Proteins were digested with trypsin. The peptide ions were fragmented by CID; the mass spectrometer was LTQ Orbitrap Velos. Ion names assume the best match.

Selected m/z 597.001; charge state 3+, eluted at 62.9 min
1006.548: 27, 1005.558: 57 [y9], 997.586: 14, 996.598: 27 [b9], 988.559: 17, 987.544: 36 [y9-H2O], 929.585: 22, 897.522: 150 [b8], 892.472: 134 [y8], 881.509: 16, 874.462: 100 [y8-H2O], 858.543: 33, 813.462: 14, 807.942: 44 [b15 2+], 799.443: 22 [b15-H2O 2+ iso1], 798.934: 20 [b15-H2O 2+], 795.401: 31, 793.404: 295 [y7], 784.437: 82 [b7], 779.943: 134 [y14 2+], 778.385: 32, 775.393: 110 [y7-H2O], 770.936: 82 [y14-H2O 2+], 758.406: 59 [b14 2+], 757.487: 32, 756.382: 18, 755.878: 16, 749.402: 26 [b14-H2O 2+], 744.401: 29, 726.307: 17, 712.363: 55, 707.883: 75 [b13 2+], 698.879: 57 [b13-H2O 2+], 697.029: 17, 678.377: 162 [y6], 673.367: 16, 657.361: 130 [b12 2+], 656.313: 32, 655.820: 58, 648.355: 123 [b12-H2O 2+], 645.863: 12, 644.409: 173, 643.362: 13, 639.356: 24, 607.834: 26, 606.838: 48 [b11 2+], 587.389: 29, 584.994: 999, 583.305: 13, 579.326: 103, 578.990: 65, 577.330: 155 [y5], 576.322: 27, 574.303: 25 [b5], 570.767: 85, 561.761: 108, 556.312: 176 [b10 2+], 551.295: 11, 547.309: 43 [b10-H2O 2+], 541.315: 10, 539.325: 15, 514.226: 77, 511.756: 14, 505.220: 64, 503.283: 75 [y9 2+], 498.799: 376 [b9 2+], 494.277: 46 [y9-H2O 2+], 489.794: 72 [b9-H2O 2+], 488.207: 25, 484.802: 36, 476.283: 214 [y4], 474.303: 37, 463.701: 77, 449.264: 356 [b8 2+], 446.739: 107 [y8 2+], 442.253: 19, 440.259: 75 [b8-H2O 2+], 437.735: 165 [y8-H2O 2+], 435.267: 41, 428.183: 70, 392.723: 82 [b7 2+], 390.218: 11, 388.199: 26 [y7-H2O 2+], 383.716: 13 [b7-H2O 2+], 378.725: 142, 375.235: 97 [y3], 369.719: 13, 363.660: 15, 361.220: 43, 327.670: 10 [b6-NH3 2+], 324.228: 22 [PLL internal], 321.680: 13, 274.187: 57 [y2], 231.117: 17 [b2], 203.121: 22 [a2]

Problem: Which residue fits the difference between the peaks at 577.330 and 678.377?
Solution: Between the peaks lies a gap of 101.047, matching threonine (T), for which the residue mass is 101.048.

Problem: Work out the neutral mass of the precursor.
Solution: 1787.981 Da, found by subtracting 1.00728 from the m/z and multiplying the difference by 3.

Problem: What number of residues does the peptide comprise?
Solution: Residue count: 16.

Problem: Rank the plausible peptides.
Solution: VMTKNPLLVDTTTTVR, near certain

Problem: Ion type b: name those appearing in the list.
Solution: b2, b5, b7, b8, b9, b10, b11, b12, b13, b14 and b15.

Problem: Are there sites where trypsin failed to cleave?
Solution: The missed-cleavage count is 1, with no cut after K4.

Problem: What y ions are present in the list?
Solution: y2, y3, y4, y5, y6, y7, y8, y9 and y14.